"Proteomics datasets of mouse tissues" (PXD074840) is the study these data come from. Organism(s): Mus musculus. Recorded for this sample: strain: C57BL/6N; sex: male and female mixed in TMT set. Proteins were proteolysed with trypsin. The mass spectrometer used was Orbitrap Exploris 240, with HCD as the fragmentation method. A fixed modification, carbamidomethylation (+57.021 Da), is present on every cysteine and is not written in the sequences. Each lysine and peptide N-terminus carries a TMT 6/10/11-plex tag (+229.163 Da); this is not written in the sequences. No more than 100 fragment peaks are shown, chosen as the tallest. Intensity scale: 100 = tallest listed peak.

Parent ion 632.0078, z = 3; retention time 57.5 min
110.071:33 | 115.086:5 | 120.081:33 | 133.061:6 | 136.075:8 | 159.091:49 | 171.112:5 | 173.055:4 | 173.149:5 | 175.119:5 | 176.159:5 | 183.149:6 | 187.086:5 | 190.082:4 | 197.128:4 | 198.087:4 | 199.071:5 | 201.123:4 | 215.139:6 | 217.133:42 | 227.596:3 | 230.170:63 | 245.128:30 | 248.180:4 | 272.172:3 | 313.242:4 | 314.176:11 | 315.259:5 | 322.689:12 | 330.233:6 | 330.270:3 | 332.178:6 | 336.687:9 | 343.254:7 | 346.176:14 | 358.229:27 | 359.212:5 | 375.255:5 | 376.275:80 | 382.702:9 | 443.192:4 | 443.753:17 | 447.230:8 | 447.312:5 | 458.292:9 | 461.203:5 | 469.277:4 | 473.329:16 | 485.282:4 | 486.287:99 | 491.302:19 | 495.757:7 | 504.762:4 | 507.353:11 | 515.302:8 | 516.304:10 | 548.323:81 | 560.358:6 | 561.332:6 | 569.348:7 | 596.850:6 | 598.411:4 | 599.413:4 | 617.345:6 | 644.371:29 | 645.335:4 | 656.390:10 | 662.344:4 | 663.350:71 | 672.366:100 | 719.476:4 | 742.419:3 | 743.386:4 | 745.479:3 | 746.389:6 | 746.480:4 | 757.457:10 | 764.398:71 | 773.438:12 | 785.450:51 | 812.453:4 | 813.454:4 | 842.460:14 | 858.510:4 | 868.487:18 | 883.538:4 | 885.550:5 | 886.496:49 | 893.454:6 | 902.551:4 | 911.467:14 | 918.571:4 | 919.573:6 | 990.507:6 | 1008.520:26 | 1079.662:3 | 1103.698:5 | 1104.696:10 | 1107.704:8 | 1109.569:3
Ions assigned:
672.366,b3
486.287,b2
548.323,y3
376.275,y1
764.398,y5
663.350,y4
230.170,cleaved tag
785.450,b4
886.496,b5
159.091,imm. W
217.133,internal PF-CO
120.081,imm. F
245.128,internal PF
644.371,a3
358.229,b1
1008.520,y7
491.302,y2
868.487,b5-H2O
911.467,y6
346.176,internal TPF
757.457,a4
458.292,a2
382.702,y5++
447.230,y6-H2O++
495.757,y7-H2O++
332.178,y4++
990.507,y7-H2O
215.139,internal IT
746.389,y5-H2O
330.233,a1
893.454,y6-H2O
461.203,internal PFTN(+0.98)
197.128,internal IT-H2O
645.335,y4-H2O
504.762,y7++
173.055,internal N(+0.98)G
1109.569,y8
Putative IDs:
- QQWITPFTN(+0.98)GDK: almost certain, 99%
Modified residues: deamidation on N9
Chemical formula: C81[13C]8H134N18[15N]2O25
Precursor error: -1.2 ppm
Share of listed intensity explained: 72%
Backbone bonds with an ion: 11 of 11
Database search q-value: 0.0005
Organism: Mus musculus
Neutral mass: 1893.002 Da
Residues the ladder does not order: none